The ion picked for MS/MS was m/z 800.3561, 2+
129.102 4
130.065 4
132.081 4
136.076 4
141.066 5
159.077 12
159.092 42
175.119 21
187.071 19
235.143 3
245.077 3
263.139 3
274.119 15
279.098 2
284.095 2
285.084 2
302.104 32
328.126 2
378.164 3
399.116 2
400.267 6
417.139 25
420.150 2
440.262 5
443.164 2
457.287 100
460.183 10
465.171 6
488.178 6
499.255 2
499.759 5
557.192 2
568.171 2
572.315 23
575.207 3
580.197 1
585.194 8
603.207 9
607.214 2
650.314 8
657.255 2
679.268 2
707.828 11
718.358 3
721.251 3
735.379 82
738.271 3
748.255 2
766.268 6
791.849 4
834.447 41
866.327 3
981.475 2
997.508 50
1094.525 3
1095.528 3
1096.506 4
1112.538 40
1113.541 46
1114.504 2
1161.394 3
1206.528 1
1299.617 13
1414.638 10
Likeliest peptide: GEDWDYVYDGPKR
ID confidence: 99%
Mods: none
Explained intensity: 79%
Organism: Sordaria macrospora
Explained peaks:
136.08 immonium Y
159.08 a2
159.09 immonium W
175.12 y1
187.07 b2
235.14 internal-YV-CO
245.08 internal-ED
263.14 internal-YV
279.10 internal-DY
378.16 internal-DYV
400.27 y3
417.14 internal-DWD
440.26 y4-NH3
457.29 y4
460.18 a4
488.18 b4
499.26 y8++
572.32 y5
575.21 a5
585.19 b5-H2O
603.21 b5
718.36 y6-NH3
735.38 y6
738.27 a6
748.26 b6-H2O
766.27 b6
791.85 precursor-NH3++
834.45 y7
997.51 y8
1094.53 y9-H2O
1095.53 y9-H2O 13C
1112.54 y9
1113.54 y9 13C

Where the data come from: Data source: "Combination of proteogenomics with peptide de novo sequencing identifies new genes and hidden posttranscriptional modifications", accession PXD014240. Species of origin: Sordaria macrospora. Sample details: strain: R19027 (wild type); genotype: wild type; genome: PRJNA391581; material: mycelium; time: 7 days; medium: BMM liquid medium; method: trypsin digestion, pH 8. Cleavage enzyme: trypsin.